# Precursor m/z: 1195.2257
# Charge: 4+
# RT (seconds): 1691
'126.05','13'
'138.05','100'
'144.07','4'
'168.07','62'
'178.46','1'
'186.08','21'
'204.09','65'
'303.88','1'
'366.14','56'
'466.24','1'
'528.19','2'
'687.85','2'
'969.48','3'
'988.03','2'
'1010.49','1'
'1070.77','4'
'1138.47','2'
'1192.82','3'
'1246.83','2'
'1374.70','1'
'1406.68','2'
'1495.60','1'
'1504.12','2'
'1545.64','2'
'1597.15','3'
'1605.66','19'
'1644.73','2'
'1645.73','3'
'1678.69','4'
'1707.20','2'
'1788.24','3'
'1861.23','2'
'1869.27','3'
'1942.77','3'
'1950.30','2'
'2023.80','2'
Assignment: none found

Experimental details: Origin (species): Homo sapiens. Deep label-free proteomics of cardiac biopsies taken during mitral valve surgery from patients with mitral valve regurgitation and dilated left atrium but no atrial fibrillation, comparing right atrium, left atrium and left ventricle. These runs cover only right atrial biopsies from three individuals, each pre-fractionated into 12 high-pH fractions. Sample conditions: material: right atrium biopsy; clinical group: mitral valve regurgitation; fraction: 6. Protease used: trypsin. Recorded with HCD fragmentation (instrument: Q Exactive).